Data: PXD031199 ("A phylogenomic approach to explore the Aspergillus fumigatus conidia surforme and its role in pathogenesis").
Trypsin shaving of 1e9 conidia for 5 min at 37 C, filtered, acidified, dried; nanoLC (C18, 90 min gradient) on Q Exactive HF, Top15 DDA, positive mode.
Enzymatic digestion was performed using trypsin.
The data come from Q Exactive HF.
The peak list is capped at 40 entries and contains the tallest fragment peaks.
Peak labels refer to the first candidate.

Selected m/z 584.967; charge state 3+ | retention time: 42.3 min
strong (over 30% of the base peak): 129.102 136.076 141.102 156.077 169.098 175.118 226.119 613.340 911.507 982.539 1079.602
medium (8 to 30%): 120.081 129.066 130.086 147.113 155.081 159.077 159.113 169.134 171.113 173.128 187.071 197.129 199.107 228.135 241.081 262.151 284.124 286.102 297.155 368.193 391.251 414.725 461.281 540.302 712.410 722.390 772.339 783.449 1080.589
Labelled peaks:
911.507: y9
613.340: y5
1079.602: y11
226.119: internal-PAG
982.539: y10
175.118: y1
129.066: b2
712.410: y6
297.155: internal-PAGA
783.449: y7
262.151: y2
540.302: y11 2+
368.193: internal-PAGAA
Ranking:
  AGEESSIPAGAAVTIHSR	99%
Modifications: none; Theoretical neutral mass: 1751.8802 Da; Share of listed intensity explained: 37%; Neutral mass: 1751.879 Da; Specificity: one end was not made by the enzyme; Order not fixed by the main ion series: A1-G2, E3-I7, G10-A11, T14-H16